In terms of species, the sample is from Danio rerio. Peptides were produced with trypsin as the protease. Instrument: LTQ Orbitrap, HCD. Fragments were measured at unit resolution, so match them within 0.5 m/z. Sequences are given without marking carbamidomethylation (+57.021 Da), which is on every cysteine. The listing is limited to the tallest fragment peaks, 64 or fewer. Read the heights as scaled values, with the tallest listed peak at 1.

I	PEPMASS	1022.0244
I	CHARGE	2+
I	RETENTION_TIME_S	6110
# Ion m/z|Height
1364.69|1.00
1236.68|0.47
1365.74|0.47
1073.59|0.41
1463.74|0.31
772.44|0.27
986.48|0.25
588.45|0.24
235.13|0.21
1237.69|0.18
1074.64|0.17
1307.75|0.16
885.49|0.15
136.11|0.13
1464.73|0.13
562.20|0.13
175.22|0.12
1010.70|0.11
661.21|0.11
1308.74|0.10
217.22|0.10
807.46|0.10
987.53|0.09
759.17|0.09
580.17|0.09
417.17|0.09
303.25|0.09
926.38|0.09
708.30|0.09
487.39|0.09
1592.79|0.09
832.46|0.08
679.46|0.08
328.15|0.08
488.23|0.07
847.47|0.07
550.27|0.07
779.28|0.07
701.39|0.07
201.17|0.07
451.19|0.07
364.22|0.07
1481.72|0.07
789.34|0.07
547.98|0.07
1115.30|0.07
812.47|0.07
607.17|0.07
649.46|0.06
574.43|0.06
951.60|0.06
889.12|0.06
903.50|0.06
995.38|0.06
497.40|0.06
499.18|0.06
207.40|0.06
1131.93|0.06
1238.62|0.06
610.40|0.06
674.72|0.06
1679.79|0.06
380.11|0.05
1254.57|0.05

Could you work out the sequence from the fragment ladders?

Precursor m/z 1022.0244, charge 2+, neutral mass 2042.034 Da.

y ladder from the C-terminus, baseline water + proton = 19.018:
y1 175.22: +156.20 = R
y2 303.25: +128.03 = K/Q
y4 487.39: +184.14 = possibly A + L/I, or P + S
y5 588.45: +101.06 = T
y6 701.39: +112.94 = L/I
y7 772.44: +71.05 = A
y8 885.49: +113.05 = L/I
y9 986.48: +100.99 = T
y10 1073.59: +87.11 = S
y11 1236.68: +163.09 = Y
y12 1307.75: +71.07 = A
y13 1364.69: +56.94 = G
y14 1463.74: +99.05 = V
y15 1592.79: +129.05 = E
y16 1679.79: +87.00 = S
What remains between the final y ion and the whole peptide (MH+)? 363.25 = a stretch of undetermined residues

b ladder (N-terminus first), start = proton (1.007):
b2 235.13: +234.12 = possibly A + Y, or F + S, or H + P, or M(+15.99) + S
b3 364.22: +129.09 = E
b4 451.19: +86.97 = S
b5 580.17: +128.98 = E
b6 679.46: +99.29 = V
b 807.46: +128.00 = possibly K/Q, or A + G

Putting the steps together: (234.12 Da)ESEVGAYSTLALT(184.14 Da)(K/Q)R. This is not a full sequence. Read L as L or I.

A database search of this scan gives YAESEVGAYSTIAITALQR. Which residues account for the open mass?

- YA: calculated 234.100, observed 234.12
- AL: calculated 184.121, observed 184.14
The peptide's calculated mass is 2042.032 Da.

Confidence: 99%
Marked peaks: {"175.22": "y1", "303.25": "y2", "487.39": "y4", "588.45": "y5", "701.39": "y6", "772.44": "y7", "885.49": "y8", "986.48": "y9", "1073.59": "y10", "1236.68": "y11", "1307.75": "y12", "1364.69": "y13", "1463.74": "y14", "1592.79": "y15", "1679.79": "y16", "235.13": "b2", "364.22": "b3", "451.19": "b4", "580.17": "b5", "679.46": "b6", "807.46": "b8", "562.20": "b5-H2O", "661.21": "b6-H2O", "789.34": "b8-H2O", "1254.57": "b12-NH3", "708.30": "a7", "779.28": "a8", "987.53": "y9 isotope", "1074.64": "y10 isotope", "1237.69": "y11 isotope", "1308.74": "y12 isotope", "1365.74": "y13 isotope", "1464.73": "y14 isotope"}